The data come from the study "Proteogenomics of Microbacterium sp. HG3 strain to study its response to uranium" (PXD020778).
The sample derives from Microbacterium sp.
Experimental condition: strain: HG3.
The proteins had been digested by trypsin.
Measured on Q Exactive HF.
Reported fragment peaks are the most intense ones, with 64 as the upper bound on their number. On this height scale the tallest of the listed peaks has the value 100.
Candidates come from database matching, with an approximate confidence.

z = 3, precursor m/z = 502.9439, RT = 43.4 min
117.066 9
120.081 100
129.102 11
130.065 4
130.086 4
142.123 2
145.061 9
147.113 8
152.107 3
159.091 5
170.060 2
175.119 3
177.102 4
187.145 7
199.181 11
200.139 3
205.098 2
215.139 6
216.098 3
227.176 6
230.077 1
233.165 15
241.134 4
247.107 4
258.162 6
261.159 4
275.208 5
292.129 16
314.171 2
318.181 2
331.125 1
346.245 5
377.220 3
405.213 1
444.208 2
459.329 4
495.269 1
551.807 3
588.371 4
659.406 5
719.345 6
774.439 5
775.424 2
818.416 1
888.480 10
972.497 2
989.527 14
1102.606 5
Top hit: SGFILTNDAELAKK 99%
Mods: none; Elemental formula: C67H111N17O22; Intensity explained: 88%
Assignments:
ion	m/z
a2	117.066
imm. F	120.081
y1-H2O	129.102
y1-NH3	130.086
b2	145.061
y1	147.113
internal GF-CO	177.102
internal LT-CO	187.145
internal IL-CO	199.181
internal AK	200.139
internal GF	205.098
internal LT	215.139
internal TN	216.098
internal IL	227.176
internal ND	230.077
internal FI-CO	233.165
internal FI	261.159
y2	275.208
b3	292.129
internal AEL	314.171
internal GFI	318.181
internal TND	331.125
y3	346.245
a4	377.220
b4	405.213
internal LTND	444.208
y4	459.329
y9^2+	495.269
y10^2+	551.807
y5	588.371
y6	659.406
y7	774.439
y8	888.480
y9-NH3	972.497
y9	989.527
y10	1102.606